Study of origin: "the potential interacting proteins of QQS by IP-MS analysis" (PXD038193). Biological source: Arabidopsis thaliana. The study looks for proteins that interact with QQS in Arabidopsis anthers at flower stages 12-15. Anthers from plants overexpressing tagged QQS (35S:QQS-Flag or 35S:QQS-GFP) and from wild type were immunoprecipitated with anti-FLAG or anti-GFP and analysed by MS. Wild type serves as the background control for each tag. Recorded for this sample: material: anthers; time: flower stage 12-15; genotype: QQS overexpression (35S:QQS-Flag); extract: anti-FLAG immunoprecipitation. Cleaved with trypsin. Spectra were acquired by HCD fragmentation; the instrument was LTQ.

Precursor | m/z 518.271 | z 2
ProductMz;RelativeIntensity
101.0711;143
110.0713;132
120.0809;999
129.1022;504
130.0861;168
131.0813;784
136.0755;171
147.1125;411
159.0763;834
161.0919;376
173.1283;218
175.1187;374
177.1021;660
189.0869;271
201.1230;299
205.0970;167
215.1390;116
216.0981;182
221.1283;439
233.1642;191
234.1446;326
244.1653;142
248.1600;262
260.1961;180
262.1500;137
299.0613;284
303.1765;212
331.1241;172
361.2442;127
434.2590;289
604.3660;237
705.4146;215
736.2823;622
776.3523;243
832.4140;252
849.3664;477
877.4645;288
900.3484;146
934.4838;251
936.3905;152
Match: TGGDTGISISK
Assignment confidence: near certain
Modified residues: none; Theoretical neutral mass: 1034.5244 Da; Termini: one end was not made by the enzyme
Assignments: y1-H2O (129.1022); y1-NH3 (130.0861); a2 (131.0813); y1 (147.1125); b2 (159.0763); b3 (216.0981); y2 (234.1446); b4 (331.1241); y4 (434.2590); y6 (604.3660); y7 (705.4146); y9 (877.4645); y10 (934.4838)